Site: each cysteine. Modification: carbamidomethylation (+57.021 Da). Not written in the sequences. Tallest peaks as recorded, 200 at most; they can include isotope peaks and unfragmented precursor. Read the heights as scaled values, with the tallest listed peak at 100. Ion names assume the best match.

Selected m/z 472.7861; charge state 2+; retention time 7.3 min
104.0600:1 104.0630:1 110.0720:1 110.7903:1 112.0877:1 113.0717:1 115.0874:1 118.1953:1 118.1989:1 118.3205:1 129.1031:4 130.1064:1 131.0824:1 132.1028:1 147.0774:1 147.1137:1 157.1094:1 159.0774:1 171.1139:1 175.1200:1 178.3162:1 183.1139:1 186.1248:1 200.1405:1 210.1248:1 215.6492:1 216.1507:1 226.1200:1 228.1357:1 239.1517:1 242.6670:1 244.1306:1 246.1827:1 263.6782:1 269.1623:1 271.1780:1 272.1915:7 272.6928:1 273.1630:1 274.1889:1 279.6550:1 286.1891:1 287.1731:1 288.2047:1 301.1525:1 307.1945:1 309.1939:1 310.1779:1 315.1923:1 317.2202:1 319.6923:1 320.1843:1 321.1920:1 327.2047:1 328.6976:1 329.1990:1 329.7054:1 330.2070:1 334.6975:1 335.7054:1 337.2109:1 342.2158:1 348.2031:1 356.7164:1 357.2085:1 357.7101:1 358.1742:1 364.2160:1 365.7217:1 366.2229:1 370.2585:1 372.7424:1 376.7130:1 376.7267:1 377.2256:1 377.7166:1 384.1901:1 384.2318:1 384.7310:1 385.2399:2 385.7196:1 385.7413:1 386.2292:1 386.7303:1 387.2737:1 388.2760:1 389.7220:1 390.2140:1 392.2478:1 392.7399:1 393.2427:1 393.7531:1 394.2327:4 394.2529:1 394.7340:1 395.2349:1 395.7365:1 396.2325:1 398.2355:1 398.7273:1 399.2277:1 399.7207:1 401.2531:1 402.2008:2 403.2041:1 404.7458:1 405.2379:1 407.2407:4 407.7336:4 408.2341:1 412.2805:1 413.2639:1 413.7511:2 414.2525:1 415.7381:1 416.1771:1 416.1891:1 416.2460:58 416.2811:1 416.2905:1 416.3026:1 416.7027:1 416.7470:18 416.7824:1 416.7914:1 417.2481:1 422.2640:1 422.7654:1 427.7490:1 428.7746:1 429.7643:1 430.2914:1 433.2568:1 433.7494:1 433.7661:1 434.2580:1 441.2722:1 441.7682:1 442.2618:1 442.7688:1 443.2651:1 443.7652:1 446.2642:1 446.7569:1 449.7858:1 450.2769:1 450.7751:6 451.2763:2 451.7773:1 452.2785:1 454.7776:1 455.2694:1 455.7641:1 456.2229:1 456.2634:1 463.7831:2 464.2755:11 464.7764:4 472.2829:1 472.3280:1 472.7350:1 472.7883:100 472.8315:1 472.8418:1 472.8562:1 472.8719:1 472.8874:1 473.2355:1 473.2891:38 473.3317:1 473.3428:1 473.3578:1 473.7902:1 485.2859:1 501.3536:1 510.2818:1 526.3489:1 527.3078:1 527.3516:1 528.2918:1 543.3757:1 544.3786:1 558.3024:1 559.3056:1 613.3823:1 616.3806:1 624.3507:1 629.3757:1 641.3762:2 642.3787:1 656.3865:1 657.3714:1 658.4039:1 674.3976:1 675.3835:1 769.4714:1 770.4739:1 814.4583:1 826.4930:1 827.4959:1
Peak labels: 132.1028 y1, 288.2047 y2, 387.2737 y3, 543.3757 y4, 272.1915 y4 2+, 658.4039 y5, 329.7054 y5 2+, 393.7531 y6 2+, 422.2640 y7 2+, 159.0774 b2, 287.1731 b3, 402.2008 b4, 558.3024 b5, 279.6550 b5 2+, 657.3714 b6, 407.2407 b7 2+, 271.1780 y2-NH3, 526.3489 y4-NH3, 263.6782 y4-NH3 2+, 641.3762 y5-NH3, 321.1920 y5-NH3 2+, 769.4714 y6-NH3, 385.2399 y6-NH3 2+, 826.4930 y7-NH3, 413.7511 y7-NH3 2+, 269.1623 b3-H2O, 384.1901 b4-H2O, 320.1843 b6-H2O 2+, 398.2355 b7-H2O 2+, 398.7273 b7-NH3 2+, 131.0824 a2, 629.3757 a6, 463.7831 precursor-H2O 2+, 464.2755 precursor-NH3 2+, 472.7883 precursor 2+, 301.1525 internal GKD, 412.2805 internal RVR, 527.3078 internal DRVR, 112.0877 imm. R-NH3, 272.6928 y4 2+ isotope, 330.2070 y5 2+ isotope, 385.7413 y6-NH3 2+ isotope, 388.2760 y3 isotope, 394.2529 y6 2+ isotope, 399.2277 b7-NH3 2+ isotope, 403.2041 b4 isotope, 414.2525 y7-NH3 2+ isotope, 422.7654 y7 2+ isotope, 464.7764 precursor-NH3 2+ isotope, 527.3516 y4-NH3 isotope, 544.3786 y4 isotope, 559.3056 b5 isotope, 642.3787 y5-NH3 isotope, 770.4739 y6-NH3 isotope, 827.4959 y7-NH3 isotope
Possible identities: {"TGKDRVRL": "99%"}
Chemical formula: C39H73N15O12
Calculated mass: 943.5563 Da
Precursor mass error: +1.4 ppm
Backbone bonds with an ion: 7 of 7
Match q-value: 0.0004
Protein: Pro-epidermal growth factor (EGF, P01133)
Taxon: Homo sapiens
Precursor neutral mass: 943.558 Da
Order not shown by the fragments: none

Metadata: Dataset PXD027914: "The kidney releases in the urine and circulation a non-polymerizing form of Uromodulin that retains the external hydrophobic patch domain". The sample analysed here came from Homo sapiens. Experimental condition: method: Orbitrap Fusion Lumos, chymotrypsin digest, EThcD. Proteins were digested with chymotrypsin. Which fragmentation method? HCD.